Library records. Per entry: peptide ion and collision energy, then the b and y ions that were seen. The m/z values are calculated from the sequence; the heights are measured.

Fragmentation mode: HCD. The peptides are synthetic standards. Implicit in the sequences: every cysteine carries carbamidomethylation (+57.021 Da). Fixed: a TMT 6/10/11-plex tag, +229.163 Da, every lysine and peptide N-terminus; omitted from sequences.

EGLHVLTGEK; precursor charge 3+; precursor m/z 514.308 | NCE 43
333.692	57	b4++
359.213	4	b1
376.276	17	y1
383.226	4	b5++
416.234	26	b2
505.318	5	y2
529.318	100	b3
562.340	18	y3
563.345	4	y8++
663.387	22	y4
666.377	17	b4
776.472	10	y5
875.540	1	y6

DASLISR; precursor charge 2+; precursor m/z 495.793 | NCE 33
175.119	80	y1
262.151	6	y2
345.197	34	b1
375.235	7	y3
416.234	7	b2
503.266	31	b3
575.351	8	y5
616.350	100	b4
646.388	51	y6
729.434	67	b5
816.466	30	b6

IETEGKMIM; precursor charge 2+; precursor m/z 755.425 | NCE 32
343.254	63	b1
472.297	45	b2
558.837	33	b6++
573.345	15	b3
624.357	100	b7++
680.899	96	b8++
702.387	39	b4
751.441	8	y4
759.409	11	b5
808.462	42	y5
937.505	17	y6
1038.552	41	y7
1167.595	62	y8

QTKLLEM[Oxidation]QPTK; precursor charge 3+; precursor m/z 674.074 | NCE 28
287.692	8	y3++
358.229	8	b1
376.276	12	y1
408.771	12	b3++
465.313	17	b4++
477.323	8	y2
521.855	38	b5++
574.376	100	y3
586.376	58	b6++
659.894	33	b7++
702.435	12	y4
723.923	79	b8++
781.473	4	y9++
831.997	8	y10++
849.470	8	y5
978.513	8	y6
1171.745	4	b6

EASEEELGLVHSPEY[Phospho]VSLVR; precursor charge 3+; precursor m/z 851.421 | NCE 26
175.119	16	y1
274.187	5	y2
359.213	4	b1
633.798	80	y10++
646.325	5	b4
683.332	21	y11++
712.367	94	b11++
739.874	7	y12++
755.883	100	b12++
768.385	10	y13++
775.367	4	b5
816.402	7	y6
824.927	13	y14++
868.931	6	b14++
904.410	20	b6
953.969	5	y16++
1017.494	8	b7
1039.980	7	b16++
1042.497	68	y8
1074.515	28	b8
1129.529	46	y9
1140.038	4	b18++
1187.599	23	b9
1189.572	8	b19++
1266.588	24	y10
1286.668	34	b10
1365.656	5	y11

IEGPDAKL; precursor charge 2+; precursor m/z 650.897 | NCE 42
343.254	73	b1
386.742	2	y5++
472.297	81	b2
489.360	30	y2
529.318	30	b3
560.397	100	y3
585.350	14	b7++
626.371	2	b4
675.424	7	y4
741.398	77	b5
772.477	19	y5
812.435	14	b6
829.498	55	y6
958.541	34	y7

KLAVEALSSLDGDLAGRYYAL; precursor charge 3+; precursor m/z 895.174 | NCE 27
132.102	5	y1
203.139	15	y2
294.218	2	b1++
350.760	2	b2++
366.202	7	y3
386.278	13	b3++
435.812	16	b4++
500.334	35	b5++
529.266	7	y4
535.852	74	b6++
587.428	2	b1
592.394	100	b7++
635.910	68	b8++
663.838	2	y12++
679.426	41	b9++
685.367	5	y5
700.512	1	b2
735.968	27	b10++
742.388	34	y6
771.549	1	b3
793.482	88	b11++
807.412	1	y15++
813.425	30	y7
821.993	13	b12++
870.618	4	b4
879.506	66	b13++
926.509	27	y8
936.048	24	b14++
971.567	27	b15++
999.660	5	b5
1000.077	4	b16++
1041.536	5	y9
1070.697	6	b6
1078.128	12	b17++
1098.558	35	y10
1159.660	16	b18++
1183.781	6	b7
1213.585	38	y11
1241.191	10	b19++
1270.813	2	b8
1276.710	5	b20++
1326.669	10	y12
1413.701	10	y13
1500.733	13	y14
1613.817	1	y15

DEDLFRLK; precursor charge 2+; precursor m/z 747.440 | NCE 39
345.197	52	b1
376.276	62	y1
396.768	5	y4++
453.310	76	y5++
474.240	19	b2
489.360	43	y2
503.264	17	b6++
510.824	22	y6++
559.806	2	b7++
575.345	71	y7++
589.267	100	b3
645.461	7	y3
702.351	25	b4
792.529	6	y4
849.419	12	b5
905.613	49	y5
1005.520	8	b6
1020.640	11	y6
1118.604	5	b7
1149.683	17	y7

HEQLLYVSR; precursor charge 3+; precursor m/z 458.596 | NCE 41
175.119	53	y1
184.118	12	b1++
248.639	17	b2++
262.151	20	y2
312.669	64	b3++
361.219	37	y3
367.229	100	b1
369.211	6	b4++
496.272	93	b2
524.283	79	y4
624.330	64	b3
637.367	42	y5
737.414	12	b4
750.451	12	y6
878.509	2	y7

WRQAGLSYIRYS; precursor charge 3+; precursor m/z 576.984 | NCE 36
106.050	5	y1
269.113	11	y2
286.679	21	b2++
350.708	7	b3++
414.738	9	b5++
416.250	7	b1
425.214	8	y3
471.280	8	b6++
514.796	44	b7++
538.298	19	y4
572.351	16	b2
596.327	80	b8++
652.869	29	b9++
657.352	6	y11++
701.362	33	y5
788.394	100	y6
812.451	14	b11++
901.478	19	y7
941.552	7	b6
958.499	41	y8
1028.584	8	b7
1029.536	26	y9
1157.595	16	y10
1191.647	10	b8

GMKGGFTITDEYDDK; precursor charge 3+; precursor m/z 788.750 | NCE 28
376.276	71	y1
491.303	57	y2
518.804	29	b6++
569.328	71	b7++
606.330	29	y3
625.870	57	b8++
676.394	43	b9++
733.908	100	b10++
769.393	43	y4
798.429	57	b11++
898.436	29	y5
937.474	43	b13++
994.987	29	b14++
1013.462	14	y6
1114.510	29	y7

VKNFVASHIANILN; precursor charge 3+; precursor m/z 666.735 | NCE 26
133.061	37	y1
246.145	62	y2
523.842	12	b5++
602.876	37	b7++
657.393	25	y6
671.406	100	b8++
727.948	50	b9++
763.466	37	b10++
820.488	50	b11++
877.030	37	b12++